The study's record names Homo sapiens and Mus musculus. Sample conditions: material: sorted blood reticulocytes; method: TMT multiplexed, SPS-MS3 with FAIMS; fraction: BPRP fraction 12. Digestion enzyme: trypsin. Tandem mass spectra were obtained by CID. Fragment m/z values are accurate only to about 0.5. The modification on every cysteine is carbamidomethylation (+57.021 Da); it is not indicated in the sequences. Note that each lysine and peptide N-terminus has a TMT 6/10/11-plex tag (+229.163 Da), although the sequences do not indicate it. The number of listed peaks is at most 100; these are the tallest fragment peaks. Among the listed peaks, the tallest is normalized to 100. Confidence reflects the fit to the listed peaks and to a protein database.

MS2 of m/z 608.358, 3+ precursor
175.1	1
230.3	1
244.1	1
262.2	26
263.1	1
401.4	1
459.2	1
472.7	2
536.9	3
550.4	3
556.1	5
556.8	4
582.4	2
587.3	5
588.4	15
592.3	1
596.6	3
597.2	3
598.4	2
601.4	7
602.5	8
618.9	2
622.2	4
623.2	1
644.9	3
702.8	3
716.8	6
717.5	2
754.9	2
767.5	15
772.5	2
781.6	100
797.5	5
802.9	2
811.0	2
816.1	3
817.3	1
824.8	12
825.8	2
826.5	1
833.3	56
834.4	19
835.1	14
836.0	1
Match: KKQESSGESR
How sure: 99%
Formula: C68[13C]12H138N19[15N]3O25
Calculated mass: 1822.0517 Da
Explained intensity: 51%
Backbone bonds with an ion: 7 of 9
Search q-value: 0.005
Neutral mass: 1822.052 Da
Residues whose order the peaks leave open: K2-Q3, S6-G7
Peak annotations: 262.2 y2; 622.2 y6; 587.3 b1; 536.9 b3++; 601.4 b4++; 644.9 b5++; 716.8 b7++; 781.6 b8++; 824.8 b9++; 772.5 b8-H2O++; 816.1 b9-H2O++; 602.5 prec-H2O+++; 623.2 y6 iso1